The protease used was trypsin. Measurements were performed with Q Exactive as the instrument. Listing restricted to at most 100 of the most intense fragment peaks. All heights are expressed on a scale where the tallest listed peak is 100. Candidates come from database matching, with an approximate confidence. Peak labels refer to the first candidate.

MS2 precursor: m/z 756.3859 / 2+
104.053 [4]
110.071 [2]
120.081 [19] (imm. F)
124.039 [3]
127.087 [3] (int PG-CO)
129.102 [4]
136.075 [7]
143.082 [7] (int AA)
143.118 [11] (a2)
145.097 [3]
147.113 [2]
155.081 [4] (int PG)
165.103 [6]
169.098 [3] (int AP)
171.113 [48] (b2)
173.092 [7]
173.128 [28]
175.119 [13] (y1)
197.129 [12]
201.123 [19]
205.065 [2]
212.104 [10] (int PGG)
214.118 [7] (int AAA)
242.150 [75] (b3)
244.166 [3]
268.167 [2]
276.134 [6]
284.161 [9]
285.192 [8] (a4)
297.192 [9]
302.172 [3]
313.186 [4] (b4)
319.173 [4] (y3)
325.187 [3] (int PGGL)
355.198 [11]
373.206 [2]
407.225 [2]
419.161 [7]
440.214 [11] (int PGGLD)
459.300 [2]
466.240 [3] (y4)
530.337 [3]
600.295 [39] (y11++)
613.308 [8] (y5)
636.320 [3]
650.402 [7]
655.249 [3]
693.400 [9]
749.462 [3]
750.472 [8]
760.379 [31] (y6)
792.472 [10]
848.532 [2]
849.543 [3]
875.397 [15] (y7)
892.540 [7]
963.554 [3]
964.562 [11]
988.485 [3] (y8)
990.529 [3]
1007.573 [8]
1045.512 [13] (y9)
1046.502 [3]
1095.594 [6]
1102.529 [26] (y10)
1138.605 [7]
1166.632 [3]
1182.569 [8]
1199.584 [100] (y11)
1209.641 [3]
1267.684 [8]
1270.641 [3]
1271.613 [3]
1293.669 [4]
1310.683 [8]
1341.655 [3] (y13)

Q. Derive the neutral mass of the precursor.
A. First m/z − 1.00728, then × 2: 1510.757 Da.

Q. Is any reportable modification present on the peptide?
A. No modifications to list.

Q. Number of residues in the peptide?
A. 15 residues in total.

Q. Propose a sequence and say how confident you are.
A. VAAAPGGLDFFFGSR [confident, 99%]

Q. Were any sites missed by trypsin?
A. Count: 0.

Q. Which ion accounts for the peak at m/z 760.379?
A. At m/z 760.379 the ion is y6, which denotes the last 6 residues (FFFGSR), charge 1+.